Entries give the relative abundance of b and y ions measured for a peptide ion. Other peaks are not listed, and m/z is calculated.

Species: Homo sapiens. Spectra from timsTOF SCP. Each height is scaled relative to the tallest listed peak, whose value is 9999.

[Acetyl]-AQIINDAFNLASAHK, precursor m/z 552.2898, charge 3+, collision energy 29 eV
242.114/1148 = b2
355.198/1944 = b3
370.706/1888 = y7(2+)
537.272/1611 = y10(2+)
582.325/926 = b5
650.836/9999 = y12(2+)
707.378/7387 = y13(2+)
740.405/1611 = y7
754.878/1908 = b14(2+)
768.389/1611 = b7
771.407/4426 = y14(2+)
887.473/2759 = y8
915.457/1518 = b8

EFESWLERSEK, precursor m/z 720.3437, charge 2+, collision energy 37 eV
277.118/9999 = b2
406.161/9262 = b3
519.289/7997 = y4
648.331/7787 = y5
761.415/7997 = y6
1034.526/7367 = y8
1163.569/4841 = y9
1164.532/5263 = b9

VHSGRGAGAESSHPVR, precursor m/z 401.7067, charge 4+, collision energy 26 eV
274.187/6445 = y2
361.688/9999 = b8(2+)
371.240/8881 = y3
397.207/8354 = b9(2+)
470.236/9540 = y9(2+)
508.299/5395 = y4
537.289/7631 = b5
595.331/5263 = y5
665.348/5854 = b7
682.363/3684 = y6
684.342/6313 = y14(2+)
1009.481/3750 = b11

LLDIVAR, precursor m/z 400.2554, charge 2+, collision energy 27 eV
246.156/1961 = y2
342.202/2541 = b3
345.224/3674 = y3
458.309/4033 = y4
573.336/9999 = y5
686.420/3647 = y6

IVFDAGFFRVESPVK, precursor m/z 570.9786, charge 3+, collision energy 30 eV
343.234/2307 = y3
360.228/5058 = b3
430.266/2510 = y4
554.811/5058 = y9(2+)
583.322/2873 = y10(2+)
618.840/4372 = y11(2+)
658.377/1012 = y6
676.354/5102 = y12(2+)
749.888/5302 = y13(2+)
750.382/9999 = b7
799.422/5141 = y14(2+)
961.547/2671 = y8
1108.615/1781 = y9
1165.636/2024 = y10
1236.674/1821 = y11

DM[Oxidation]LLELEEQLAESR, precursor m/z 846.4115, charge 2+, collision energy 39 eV
262.151/3379 = y2
263.070/7240 = b2
376.154/9999 = b3
391.194/5585 = y3
462.231/4897 = y4
489.238/5932 = b4
575.315/5380 = y5
618.280/8896 = b5
703.373/3862 = y6
731.364/5517 = b6
832.416/5932 = y7
860.407/7655 = b7
961.458/6484 = y8
989.450/4550 = b8
1074.543/3794 = y9
1117.508/3654 = b9
1203.585/8827 = y10
1301.629/3723 = b11

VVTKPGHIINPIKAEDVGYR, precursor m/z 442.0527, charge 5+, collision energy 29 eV
338.182/9389 = y2
395.204/9999 = y3
428.287/9023 = b4
494.272/3537 = y4
609.299/6098 = y5
719.420/8412 = b7
809.379/3171 = y7
937.474/4633 = y8
1059.631/6830 = b10

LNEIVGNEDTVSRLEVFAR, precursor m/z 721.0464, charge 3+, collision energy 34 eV
357.177/7333 = b3
445.764/9999 = y7(2+)
470.261/4970 = b4
569.329/4606 = b5
621.336/6000 = y5
626.351/2303 = b6
711.373/7455 = y12(2+)
768.394/5698 = y13(2+)
796.905/7695 = y14(2+)
846.439/7153 = y15(2+)
902.981/4121 = y16(2+)
967.503/6000 = y17(2+)
1024.524/7695 = y18(2+)

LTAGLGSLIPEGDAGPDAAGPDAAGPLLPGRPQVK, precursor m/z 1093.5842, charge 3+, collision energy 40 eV
456.282/7372 = b5
513.303/5986 = b6
581.359/8319 = y11(2+)
600.335/9706 = b7
713.419/9125 = b8
826.503/6786 = b9
923.556/3940 = b10
1114.077/9999 = y24(2+)
1227.125/6640 = y26(2+)
1340.209/4526 = y28(2+)